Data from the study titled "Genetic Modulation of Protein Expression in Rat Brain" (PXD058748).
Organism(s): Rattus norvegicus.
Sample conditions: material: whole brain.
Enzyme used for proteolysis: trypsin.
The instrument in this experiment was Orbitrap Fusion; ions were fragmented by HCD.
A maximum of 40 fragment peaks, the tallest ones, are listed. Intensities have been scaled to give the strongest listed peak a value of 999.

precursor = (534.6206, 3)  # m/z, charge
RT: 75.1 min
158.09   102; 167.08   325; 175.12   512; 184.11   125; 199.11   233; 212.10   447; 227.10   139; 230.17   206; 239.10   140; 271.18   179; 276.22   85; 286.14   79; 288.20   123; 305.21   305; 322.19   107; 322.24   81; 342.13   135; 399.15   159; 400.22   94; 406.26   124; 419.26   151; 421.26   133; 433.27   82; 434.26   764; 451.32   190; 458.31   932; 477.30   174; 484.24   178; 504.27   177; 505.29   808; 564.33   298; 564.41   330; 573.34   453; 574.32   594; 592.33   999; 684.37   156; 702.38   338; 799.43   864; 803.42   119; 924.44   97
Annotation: 175.12 [y1 +R] | 288.20 [y2 +I] | 458.31 [y4 +GI] | 573.34 [y5 +D] | 702.38 [y6 +E] | 799.43 [y7 +P] | 400.22 [y7²⁺] | 434.26 [b1 +[TMTpro]-E] | 505.29 [b2 +A] | 592.33 [b3 +S] | 803.42 [b5 +PN] | 158.09 [y1-NH3] | 271.18 [y2-NH3] | 684.37 [y6-H2O] | 574.32 [b3-H2O] | 406.26 [a1] | 477.30 [a2] | 564.33 [a3] | 184.11 [int(PN-CO)] | 199.11 [int(PE-CO)] | 212.10 [int(PN)] | 227.10 [int(PE)] | 286.14 [int(DGI)] | 342.13 [int(PED)] | 399.15 [int(PEDG)] | 305.21 [intact tag]
Ranked matches:
* [TMTpro]-EASPNPEDGIIR | high
Modifications: a TMTpro tag on the N-terminus
Calculated mass: 1600.8381 Da
Mass error: +1.1 ppm
Explained intensity: 80%
Bonds covered: 9 of 11
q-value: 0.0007
Precursor neutral mass: 1600.840 Da
Residues whose order the peaks leave open: P4-N5, G9-I10